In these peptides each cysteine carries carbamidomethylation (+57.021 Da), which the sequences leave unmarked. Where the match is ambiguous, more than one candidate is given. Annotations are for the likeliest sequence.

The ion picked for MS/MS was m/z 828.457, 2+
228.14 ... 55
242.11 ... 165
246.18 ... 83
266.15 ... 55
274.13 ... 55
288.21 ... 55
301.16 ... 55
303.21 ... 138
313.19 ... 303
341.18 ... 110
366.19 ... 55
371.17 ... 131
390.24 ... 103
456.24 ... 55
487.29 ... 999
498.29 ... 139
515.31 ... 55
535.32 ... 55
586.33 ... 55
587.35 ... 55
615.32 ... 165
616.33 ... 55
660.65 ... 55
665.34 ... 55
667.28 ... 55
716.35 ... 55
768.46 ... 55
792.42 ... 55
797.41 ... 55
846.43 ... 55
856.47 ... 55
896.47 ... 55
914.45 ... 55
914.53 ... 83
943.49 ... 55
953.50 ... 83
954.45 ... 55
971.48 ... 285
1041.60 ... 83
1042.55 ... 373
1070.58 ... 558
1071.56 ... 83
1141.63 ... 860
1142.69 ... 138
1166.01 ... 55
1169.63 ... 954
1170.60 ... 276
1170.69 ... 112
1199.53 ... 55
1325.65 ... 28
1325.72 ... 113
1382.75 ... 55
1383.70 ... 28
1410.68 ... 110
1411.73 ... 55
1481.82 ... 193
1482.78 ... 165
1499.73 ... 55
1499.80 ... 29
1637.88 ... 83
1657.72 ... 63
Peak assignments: {"y_2 +VK": 246.18, "y_4 +SG": 390.24, "y_5 +P": 487.29, "y_11": 1041.60, "y_16": 1499.80, "b_3 +GVA": 228.14, "b_7": 615.32, "b_11": 971.48, "b_12 +V": 1070.58, "b_13 +V": 1169.63, "y_15-NH3": 1411.73, "y_16-H2O": 1481.82, "y_16-NH3": 1482.78, "b_11-H2O": 953.50, "b_11-NH3": 954.45, "a_11": 943.49, "a_13": 1141.63, "int. VPSG": 341.18}
Call: GVASSGRPTASVVPSGVK
Conf.: probable, 90%
Monoisotopic mass: 1654.9002 Da; Matched intensity: 56%; Cleavages seen: 8 of 17; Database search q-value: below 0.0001; Order taken from the database: G1-V2, S4-R7, P8-S11, S15-G16, V17-K18

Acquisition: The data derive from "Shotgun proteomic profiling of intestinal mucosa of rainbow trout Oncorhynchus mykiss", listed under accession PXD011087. The sample analysed here came from Oncorhynchus mykiss. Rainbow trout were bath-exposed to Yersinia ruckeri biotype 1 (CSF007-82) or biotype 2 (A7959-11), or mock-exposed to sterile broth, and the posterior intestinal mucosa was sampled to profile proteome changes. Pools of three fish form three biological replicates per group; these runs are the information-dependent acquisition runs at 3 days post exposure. Conditions of this sample: material: posterior intestinal mucosa; treatment: Yersinia ruckeri biotype 2 (A7959-11) bath exposure; time: 3 days post exposure; extract: FASP tryptic digest. Protease used: trypsin. Spectra from TripleTOF 5600.